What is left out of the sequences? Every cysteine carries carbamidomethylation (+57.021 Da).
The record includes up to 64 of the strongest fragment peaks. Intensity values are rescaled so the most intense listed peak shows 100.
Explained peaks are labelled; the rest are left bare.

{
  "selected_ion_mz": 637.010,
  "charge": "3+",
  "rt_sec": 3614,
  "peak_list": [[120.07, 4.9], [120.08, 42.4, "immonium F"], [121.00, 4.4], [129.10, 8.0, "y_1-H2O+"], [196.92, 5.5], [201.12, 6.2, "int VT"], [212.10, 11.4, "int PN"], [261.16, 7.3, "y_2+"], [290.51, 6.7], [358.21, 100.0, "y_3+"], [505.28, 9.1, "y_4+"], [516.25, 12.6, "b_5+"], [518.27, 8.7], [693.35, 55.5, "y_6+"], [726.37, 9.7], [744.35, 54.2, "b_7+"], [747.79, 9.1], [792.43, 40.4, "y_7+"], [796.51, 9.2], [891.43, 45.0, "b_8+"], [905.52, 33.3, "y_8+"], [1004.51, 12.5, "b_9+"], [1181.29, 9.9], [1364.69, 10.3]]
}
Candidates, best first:
1. PEFAALDFILVTSFPNK 0.99
Chemical formula: C92H137N19O25
Calculated monoisotopic mass: 1908.0033 Da
Intensity explained: 85%
Protein match: UBX domain-containing protein 2B (UBXN2B, Q14CS0)
Position in protein: 291-307
Precursor neutral mass: 1908.008 Da

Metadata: The sample comes from Homo sapiens. Digestion: trypsin. Acquired with HCD fragmentation.